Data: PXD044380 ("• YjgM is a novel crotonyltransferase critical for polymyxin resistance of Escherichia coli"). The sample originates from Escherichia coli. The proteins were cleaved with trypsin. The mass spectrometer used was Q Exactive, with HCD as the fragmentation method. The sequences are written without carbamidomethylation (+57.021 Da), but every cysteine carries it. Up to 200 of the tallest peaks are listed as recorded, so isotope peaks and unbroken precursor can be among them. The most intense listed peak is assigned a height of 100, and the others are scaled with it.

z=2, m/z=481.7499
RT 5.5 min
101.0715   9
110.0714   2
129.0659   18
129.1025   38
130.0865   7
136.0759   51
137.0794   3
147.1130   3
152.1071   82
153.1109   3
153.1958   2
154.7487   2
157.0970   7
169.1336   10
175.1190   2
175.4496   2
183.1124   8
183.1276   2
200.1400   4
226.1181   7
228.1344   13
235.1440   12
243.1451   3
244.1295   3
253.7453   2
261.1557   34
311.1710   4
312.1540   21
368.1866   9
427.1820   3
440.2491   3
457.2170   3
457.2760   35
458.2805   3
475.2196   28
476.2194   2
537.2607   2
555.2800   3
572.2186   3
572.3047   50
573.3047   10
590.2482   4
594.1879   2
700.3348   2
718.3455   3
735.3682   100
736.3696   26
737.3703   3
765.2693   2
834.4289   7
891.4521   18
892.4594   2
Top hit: AGVYDK[Crotonyl]NK (very strong)
Modified residues: crotonylation on K6; Elemental formula: C43H67N11O14; Calculated monoisotopic mass: 961.4869 Da; Error: -1.7 ppm; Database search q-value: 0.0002; Observed mass: 961.485 Da; Stretches of unproven order: none
Assignments: 101.0715 -> a2 | 129.0659 -> b2 | 129.1025 -> y1-H2O | 130.0865 -> y1-NH3 | 136.0759 -> Y immonium | 137.0794 -> Y immonium isotope | 147.1130 -> y1 | 157.0970 -> int(GV) | 200.1400 -> a3 | 228.1344 -> b3 | 243.1451 -> y2-H2O | 244.1295 -> y2-NH3 | 261.1557 -> y2 | 311.1710 -> int(K[Crotonyl]N) | 312.1540 -> int(DK[Crotonyl]) | 368.1866 -> y5++ | 440.2491 -> y3-NH3 | 457.2760 -> y3 | 458.2805 -> y3 isotope | 475.2196 -> int(YDK[Crotonyl]) | 476.2194 -> int(YDK[Crotonyl]) isotope | 555.2800 -> y4-NH3 | 572.3047 -> y4 | 573.3047 -> y4 isotope | 718.3455 -> y5-NH3 | 735.3682 -> y5 | 736.3696 -> y5 isotope | 737.3703 -> y5 2nd isotope | 834.4289 -> y6 | 891.4521 -> y7 | 892.4594 -> y7 isotope